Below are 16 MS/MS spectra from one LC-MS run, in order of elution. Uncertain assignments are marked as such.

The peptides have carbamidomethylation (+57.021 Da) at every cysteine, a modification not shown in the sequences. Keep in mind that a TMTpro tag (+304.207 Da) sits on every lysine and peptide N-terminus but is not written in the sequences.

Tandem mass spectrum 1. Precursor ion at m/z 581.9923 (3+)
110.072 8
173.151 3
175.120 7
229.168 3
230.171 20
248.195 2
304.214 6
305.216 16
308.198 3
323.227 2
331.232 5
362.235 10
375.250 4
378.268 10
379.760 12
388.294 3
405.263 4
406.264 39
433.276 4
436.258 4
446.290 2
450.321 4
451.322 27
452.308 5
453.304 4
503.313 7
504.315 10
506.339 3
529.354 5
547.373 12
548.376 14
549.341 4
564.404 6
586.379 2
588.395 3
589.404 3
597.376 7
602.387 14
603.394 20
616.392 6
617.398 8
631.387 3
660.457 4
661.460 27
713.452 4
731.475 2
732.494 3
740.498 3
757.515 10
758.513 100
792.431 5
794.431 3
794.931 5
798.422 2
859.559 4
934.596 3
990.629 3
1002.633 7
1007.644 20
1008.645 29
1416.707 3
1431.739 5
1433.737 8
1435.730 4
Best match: MLQDQQGTSK
Posterior probability: 35%
Next best: MLQDTEDKR, probability 25%
Peak annotations (first sequence): 451.322 y(1), 436.258 b(1), 549.341 b(2), 792.431 b(4), 305.216 tag ion

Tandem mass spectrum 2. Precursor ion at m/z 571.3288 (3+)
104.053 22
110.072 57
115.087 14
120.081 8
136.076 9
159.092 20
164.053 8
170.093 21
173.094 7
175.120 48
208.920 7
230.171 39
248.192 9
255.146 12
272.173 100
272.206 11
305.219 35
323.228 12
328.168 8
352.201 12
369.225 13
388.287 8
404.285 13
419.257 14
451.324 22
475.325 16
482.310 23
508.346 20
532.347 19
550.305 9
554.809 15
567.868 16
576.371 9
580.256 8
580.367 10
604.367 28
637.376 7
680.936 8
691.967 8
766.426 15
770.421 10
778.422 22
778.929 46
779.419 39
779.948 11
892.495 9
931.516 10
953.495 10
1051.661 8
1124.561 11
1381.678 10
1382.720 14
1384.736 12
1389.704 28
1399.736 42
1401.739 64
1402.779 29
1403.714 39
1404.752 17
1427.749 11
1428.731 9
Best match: VAEWREEGK
Posterior probability: 90%
Next best: nothing close
Peak annotations: 451.324 y(1), 508.346 y(2), 637.376 y(3), 766.426 y(4), 554.809 y(6)^2+, 404.285 b(1), 475.325 b(2), 604.367 b(3), 576.371 a(3), 159.092 imm W, 305.219 tag ion

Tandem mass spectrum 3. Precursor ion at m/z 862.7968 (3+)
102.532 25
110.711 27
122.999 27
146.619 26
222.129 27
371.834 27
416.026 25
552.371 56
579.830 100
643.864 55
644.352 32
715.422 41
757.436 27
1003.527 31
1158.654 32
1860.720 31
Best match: RVIESGPDQLNDNEYTK
Posterior probability: 90%
Next best: nothing close
Peak annotations: 552.371 y(2), 1158.654 b(8), 579.830 b(8)^2+, 643.864 b(9)^2+

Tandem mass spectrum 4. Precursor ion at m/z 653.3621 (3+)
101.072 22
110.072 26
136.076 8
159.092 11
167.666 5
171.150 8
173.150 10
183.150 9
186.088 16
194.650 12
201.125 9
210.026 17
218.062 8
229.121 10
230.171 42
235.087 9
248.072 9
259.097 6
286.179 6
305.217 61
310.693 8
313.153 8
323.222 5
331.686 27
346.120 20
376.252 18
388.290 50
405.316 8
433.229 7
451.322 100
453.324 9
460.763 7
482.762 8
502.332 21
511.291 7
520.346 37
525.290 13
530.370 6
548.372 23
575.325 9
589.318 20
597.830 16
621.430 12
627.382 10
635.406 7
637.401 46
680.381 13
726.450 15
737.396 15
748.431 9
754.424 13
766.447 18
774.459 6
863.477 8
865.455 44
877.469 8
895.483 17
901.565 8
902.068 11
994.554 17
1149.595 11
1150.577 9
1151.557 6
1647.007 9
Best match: NYGPEVWEDIK
Posterior probability: 45%
Next best: nothing close
Peak annotations: 451.322 y(1), 994.554 y(5), 865.455 b(5), 1150.577 b(7), 136.076 imm Y, 159.092 imm W, 305.217 tag ion

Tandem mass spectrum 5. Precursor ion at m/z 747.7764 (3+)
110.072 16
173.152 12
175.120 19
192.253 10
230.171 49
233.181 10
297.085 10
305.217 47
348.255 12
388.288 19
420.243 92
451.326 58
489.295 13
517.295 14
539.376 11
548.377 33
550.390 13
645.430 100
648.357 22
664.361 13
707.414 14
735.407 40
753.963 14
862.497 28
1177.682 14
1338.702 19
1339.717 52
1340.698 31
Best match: DPFAPSSSAKPPK
Posterior probability: 99%
Next best: nothing close
Peak annotations: 451.326 y(1), 548.377 y(2), 645.430 y(3), 539.376 y(4)^2+, 753.963 y(9)^2+, 420.243 b(1), 517.295 b(2), 664.361 b(3), 735.407 b(4), 489.295 a(2), 707.414 a(4), 862.497 internal-PSSSAK, 305.217 tag ion

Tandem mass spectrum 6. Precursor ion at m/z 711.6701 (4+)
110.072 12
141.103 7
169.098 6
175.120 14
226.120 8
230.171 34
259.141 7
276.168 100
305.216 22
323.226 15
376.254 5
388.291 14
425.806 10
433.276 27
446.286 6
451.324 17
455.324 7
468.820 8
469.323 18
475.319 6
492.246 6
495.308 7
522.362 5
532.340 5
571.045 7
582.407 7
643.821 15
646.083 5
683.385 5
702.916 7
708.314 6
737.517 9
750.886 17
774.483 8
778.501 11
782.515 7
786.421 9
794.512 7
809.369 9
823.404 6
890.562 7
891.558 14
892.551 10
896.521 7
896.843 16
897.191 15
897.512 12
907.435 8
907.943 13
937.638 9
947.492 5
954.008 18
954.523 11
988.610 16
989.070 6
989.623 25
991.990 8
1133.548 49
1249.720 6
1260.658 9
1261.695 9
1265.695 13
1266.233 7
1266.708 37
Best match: KLSPPFKPQVTSETDTR
Posterior probability: 99%
Next best: nothing close
Peak annotations: 175.120 y(1), 276.168 y(2), 492.246 y(4), 708.314 y(6), 809.369 y(7), 1133.548 y(10), 954.008 y(14)^2+, 737.517 b(1), 425.806 b(2)^2+, 937.638 b(3), 469.323 b(3)^2+, 571.045 b(7)^3+, 646.083 b(9)^3+, 259.141 y(2)-NH3, 774.483 internal-PPFK, 305.216 tag ion

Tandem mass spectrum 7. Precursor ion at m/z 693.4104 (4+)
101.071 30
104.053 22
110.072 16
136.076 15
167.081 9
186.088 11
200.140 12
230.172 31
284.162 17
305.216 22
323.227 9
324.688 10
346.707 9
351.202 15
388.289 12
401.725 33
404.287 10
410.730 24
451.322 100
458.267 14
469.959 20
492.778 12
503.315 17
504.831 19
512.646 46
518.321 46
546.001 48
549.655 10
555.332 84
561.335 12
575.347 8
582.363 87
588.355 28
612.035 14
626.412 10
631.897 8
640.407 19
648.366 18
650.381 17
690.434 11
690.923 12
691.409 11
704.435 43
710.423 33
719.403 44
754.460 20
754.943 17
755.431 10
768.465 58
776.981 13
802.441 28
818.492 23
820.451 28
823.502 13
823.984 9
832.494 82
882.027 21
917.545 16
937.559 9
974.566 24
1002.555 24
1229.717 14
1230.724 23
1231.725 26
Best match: RKDSAIQQQVANLQMK
Posterior probability: 99%
Next best: nothing close
Peak annotations: 451.322 y(1), 582.363 y(2), 710.423 y(3), 823.502 y(4), 937.559 y(5), 504.831 b(3)^2+, 640.407 b(6)^2+, 704.435 b(7)^2+, 469.959 b(7)^3+, 768.465 b(8)^2+, 512.646 b(8)^3+, 832.494 b(9)^2+, 555.332 b(9)^3+, 882.027 b(10)^2+, 588.355 b(10)^3+, 917.545 b(11)^2+, 612.035 b(11)^3+, 974.566 b(12)^2+, 575.347 b(5)-NH3^2+, 631.897 b(6)-NH3^2+, 823.984 b(9)-NH3^2+, 186.088 internal-AN, 101.071 imm Q, 104.053 imm M, 305.216 tag ion

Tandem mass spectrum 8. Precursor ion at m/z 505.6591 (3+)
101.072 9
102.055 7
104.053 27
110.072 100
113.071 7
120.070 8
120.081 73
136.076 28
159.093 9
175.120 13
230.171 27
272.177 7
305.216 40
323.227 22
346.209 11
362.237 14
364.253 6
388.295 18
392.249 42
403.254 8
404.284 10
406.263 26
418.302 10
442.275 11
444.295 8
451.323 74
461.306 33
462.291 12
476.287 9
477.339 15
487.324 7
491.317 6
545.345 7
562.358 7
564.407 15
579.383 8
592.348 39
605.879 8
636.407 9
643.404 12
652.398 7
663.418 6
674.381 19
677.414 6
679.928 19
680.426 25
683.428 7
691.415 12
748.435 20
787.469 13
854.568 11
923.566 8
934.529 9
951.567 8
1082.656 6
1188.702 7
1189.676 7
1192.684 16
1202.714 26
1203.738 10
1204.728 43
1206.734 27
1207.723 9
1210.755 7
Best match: RTELFLK
Posterior probability: 90%
Next best: nothing close
Peak annotations: 451.323 y(1), 564.407 y(2), 691.415 b(3), 346.209 b(3)^2+, 951.567 b(5), 476.287 b(5)^2+, 545.345 b(2)-NH3, 674.381 b(3)-NH3, 787.469 b(4)-NH3, 934.529 b(5)-NH3, 663.418 a(3), 923.566 a(5), 102.055 imm E, 120.081 imm F, 305.216 tag ion

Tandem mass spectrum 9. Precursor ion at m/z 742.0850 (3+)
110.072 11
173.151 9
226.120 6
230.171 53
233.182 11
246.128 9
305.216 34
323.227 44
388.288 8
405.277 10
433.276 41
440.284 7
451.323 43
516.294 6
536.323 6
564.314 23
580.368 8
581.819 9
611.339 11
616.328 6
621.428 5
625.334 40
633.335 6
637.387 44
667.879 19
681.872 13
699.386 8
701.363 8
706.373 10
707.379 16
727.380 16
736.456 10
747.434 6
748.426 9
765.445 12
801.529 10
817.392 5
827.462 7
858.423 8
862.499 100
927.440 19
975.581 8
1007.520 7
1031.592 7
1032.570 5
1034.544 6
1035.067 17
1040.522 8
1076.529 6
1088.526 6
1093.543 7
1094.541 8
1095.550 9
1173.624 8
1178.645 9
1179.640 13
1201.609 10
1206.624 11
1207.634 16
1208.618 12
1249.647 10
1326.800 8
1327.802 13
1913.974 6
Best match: SSRGGLLRDHVCMK
Posterior probability: 90%
Next best: nothing close
Peak annotations: 451.323 y(1), 1093.543 y(6), 1249.647 y(7), 625.334 y(7)^2+, 681.872 y(8)^2+, 862.499 b(6), 975.581 b(7), 1076.529 y(6)-NH3, 616.328 y(7)-H2O^2+, 110.072 imm H, 305.216 tag ion, 1094.541 y(6) M+1, 1095.550 y(6) M+2

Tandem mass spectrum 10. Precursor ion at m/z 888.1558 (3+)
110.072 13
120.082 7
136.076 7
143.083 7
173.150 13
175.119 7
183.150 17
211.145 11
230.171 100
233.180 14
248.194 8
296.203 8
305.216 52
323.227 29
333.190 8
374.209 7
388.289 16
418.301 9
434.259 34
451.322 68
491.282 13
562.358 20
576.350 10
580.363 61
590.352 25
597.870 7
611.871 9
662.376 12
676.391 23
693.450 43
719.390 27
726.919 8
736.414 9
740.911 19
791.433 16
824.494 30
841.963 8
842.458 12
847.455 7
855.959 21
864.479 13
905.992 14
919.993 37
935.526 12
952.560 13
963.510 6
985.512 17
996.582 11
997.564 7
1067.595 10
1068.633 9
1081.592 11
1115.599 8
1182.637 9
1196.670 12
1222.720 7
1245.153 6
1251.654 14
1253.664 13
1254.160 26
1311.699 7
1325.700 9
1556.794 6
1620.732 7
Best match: EGVEKAEETEQMIEK
Posterior probability: 99%
Next best: nothing close
Peak annotations: 451.322 y(1), 580.363 y(2), 693.450 y(3), 824.494 y(4), 952.560 y(5), 1081.592 y(6), 1182.637 y(7), 1311.699 y(8), 434.259 b(1), 491.282 b(2), 590.352 b(3), 719.390 b(4), 576.350 b(5)^2+, 1222.720 b(6), 611.871 b(6)^2+, 676.391 b(7)^2+, 740.911 b(8)^2+, 791.433 b(9)^2+, 855.959 b(10)^2+, 919.993 b(11)^2+, 985.512 b(12)^2+, 935.526 y(5)-NH3, 847.455 b(10)-NH3^2+, 562.358 a(3), 305.216 tag ion

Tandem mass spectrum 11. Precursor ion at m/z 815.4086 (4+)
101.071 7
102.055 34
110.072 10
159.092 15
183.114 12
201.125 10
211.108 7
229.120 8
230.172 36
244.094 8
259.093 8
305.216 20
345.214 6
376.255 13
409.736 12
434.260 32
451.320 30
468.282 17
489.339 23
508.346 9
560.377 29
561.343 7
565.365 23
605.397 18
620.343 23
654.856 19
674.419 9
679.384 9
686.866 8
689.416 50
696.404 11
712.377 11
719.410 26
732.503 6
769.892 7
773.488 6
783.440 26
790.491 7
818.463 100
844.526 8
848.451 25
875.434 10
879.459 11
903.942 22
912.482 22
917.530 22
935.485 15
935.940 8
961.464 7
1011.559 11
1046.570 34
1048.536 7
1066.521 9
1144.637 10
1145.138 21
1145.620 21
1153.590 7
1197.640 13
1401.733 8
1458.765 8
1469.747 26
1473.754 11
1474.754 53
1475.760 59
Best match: ALAEEVEVQDGPNDDGEMFM[Oxidation]RPGK
Posterior probability: 55%
Next best: ALAEEVEVQDGPNDDGEM[Oxidation]FMRPGK, probability 45%
Peak annotations (first sequence): 451.320 y(1), 508.346 y(2), 605.397 y(3), 686.866 y(9)^2+, 935.940 y(14)^2+, 376.255 b(1), 489.339 b(2), 560.377 b(3), 689.416 b(4), 818.463 b(5), 917.530 b(6), 1046.570 b(7), 1145.620 b(8), 654.856 y(9)-CH4SO^2+, 1469.747 y(10)-H2O, 903.942 y(14)-CH4SO^2+, 101.071 imm Q, 102.055 imm E, 305.216 tag ion
Likely co-fragmented peptide: EWVESMGGK/2 at m/z 815.94, with 565.365 y(3), 620.343 b(2), 696.404 y(4), 719.410 b(3), 783.440 y(5), 848.451 b(4), 912.482 y(6), 935.485 b(5), 1066.521 b(6), 1197.640 y(8)

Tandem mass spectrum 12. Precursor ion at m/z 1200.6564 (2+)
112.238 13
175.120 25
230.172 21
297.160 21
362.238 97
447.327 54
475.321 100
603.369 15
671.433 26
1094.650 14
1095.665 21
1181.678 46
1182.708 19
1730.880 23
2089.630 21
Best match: GLPVSCTAESPTPQALAAGIR
Posterior probability: 90%
Next best: nothing close
Peak annotations: 175.120 y(1), 1094.650 y(11), 1181.678 y(12), 362.238 b(1), 475.321 b(2), 671.433 b(4), 447.327 a(2), 297.160 internal-PQA

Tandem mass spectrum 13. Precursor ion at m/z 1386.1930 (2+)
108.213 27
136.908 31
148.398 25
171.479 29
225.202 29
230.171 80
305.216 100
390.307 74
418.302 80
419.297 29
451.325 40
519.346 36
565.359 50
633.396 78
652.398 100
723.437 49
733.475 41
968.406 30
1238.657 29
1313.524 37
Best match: ITNVSEEDSGEYFCLASNK
Posterior probability: 90%
Next best: nothing close
Peak annotations: 451.325 y(1), 565.359 y(2), 652.398 y(3), 723.437 y(4), 418.302 b(1), 519.346 b(2), 633.396 b(3), 390.307 a(1), 305.216 tag ion

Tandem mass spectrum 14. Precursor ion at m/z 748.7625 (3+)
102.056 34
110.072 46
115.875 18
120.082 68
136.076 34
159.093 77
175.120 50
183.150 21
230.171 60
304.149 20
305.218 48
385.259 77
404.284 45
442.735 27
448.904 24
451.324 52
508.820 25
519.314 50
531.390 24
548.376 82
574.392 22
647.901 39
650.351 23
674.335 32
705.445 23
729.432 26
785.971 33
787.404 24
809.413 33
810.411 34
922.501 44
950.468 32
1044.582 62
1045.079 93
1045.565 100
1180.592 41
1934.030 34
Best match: VDKITEYLCEPLR
Posterior probability: 99%
Next best: nothing close
Peak annotations: 175.120 y(1), 385.259 y(3), 674.335 y(5), 787.404 y(6), 950.468 y(7), 1180.592 y(9), 404.284 b(1), 519.314 b(2), 647.901 b(6)^2+, 729.432 b(7)^2+, 785.971 b(8)^2+, 102.056 imm E, 136.076 imm Y, 305.218 tag ion

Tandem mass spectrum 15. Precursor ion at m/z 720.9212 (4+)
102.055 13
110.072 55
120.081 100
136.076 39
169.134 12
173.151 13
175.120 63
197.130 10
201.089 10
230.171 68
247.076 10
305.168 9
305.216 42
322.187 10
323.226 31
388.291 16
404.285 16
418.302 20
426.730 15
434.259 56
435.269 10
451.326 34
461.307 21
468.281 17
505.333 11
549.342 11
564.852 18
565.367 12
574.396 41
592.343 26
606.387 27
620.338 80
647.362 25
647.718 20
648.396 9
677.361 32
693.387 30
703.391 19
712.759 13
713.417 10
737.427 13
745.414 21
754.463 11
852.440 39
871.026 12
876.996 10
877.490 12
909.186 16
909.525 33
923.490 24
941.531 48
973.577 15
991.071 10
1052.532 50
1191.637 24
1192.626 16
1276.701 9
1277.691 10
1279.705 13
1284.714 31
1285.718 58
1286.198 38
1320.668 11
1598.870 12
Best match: YKLDKESYPVFYLFR
Posterior probability: 99%
Next best: nothing close
Peak annotations: 175.120 y(1), 322.187 y(2), 435.269 y(3), 745.414 y(5), 941.531 y(7), 1191.637 y(9), 1320.668 y(10), 876.996 y(11)^2+, 468.281 b(1), 564.852 b(4)^2+, 712.759 b(10)^3+, 102.055 imm E, 120.081 imm F, 136.076 imm Y, 305.216 tag ion, 877.490 y(11)^2+ M+1

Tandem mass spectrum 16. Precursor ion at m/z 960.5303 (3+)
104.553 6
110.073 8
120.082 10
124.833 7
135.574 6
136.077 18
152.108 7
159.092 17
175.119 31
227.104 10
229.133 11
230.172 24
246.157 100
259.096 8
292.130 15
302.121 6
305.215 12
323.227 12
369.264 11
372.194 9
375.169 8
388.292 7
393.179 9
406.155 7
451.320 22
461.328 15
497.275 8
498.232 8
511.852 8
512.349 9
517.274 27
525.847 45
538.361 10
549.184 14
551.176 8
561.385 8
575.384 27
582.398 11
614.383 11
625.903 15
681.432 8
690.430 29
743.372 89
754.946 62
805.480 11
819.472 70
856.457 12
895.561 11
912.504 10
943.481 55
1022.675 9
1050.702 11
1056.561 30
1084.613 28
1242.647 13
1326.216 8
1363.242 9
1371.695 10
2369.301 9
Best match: KLAEVTEEEWLSIPEVGDAR
Posterior probability: 99%
Next best: nothing close
Peak annotations: 175.119 y(1), 246.157 y(2), 517.274 y(5), 743.372 y(7), 372.194 y(7)^2+, 856.457 y(8), 943.481 y(9), 1056.561 y(10), 1242.647 y(11), 1371.695 y(12), 369.264 b(1)^2+, 461.328 b(3)^2+, 525.847 b(4)^2+, 575.384 b(5)^2+, 625.903 b(6)^2+, 690.430 b(7)^2+, 754.946 b(8)^2+, 819.472 b(9)^2+, 912.504 b(10)^2+, 229.133 y(2)-NH3, 227.104 internal-PE, 259.096 internal-EE, 159.092 imm W, 305.215 tag ion

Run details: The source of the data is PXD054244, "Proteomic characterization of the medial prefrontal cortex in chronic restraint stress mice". The sample was prepared from Mus musculus. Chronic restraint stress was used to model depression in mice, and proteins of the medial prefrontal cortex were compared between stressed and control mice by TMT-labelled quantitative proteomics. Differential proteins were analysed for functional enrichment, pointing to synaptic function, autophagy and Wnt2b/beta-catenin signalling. The sample: material: medial prefrontal cortex. The peptides result from digestion with trypsin. Spectra were acquired on Orbitrap Fusion Lumos.